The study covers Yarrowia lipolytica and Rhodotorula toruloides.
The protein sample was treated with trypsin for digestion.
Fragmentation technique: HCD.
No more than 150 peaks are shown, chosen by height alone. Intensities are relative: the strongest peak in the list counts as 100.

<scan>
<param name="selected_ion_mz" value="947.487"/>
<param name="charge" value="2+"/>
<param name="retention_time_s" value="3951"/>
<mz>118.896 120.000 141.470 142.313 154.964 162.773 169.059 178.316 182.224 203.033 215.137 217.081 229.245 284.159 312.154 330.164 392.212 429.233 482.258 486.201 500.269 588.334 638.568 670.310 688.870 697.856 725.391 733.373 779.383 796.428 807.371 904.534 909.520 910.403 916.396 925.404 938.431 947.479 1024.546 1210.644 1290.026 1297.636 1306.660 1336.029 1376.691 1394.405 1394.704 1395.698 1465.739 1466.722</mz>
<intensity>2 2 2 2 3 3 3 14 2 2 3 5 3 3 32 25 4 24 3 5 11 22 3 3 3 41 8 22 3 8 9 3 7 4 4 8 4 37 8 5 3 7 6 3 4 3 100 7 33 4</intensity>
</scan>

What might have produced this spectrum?
DTLVAPSWDIAHPVSTGK (prob. 99%)

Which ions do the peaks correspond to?
392.212: y4+
588.334: y6+
725.391: y7+
796.428: y8+
909.520: y9+
1024.546: y10+
1394.704: y13+
697.856: y13++
1465.739: y14+
733.373: y14++
217.081: b2+
330.164: b3+
429.233: b4+
500.269: b5+
1376.691: y13-H2O+
312.154: b3-H2O+
482.258: b5-H2O+
215.137: internal-TL
284.159: internal-PVS
486.201: internal-PSWD
1395.698: y13+ isotope

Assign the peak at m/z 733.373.
The peak at m/z 733.373 comes from y14++, that is, the last 14 residues (APSWDIAHPVSTGK), charge 2+.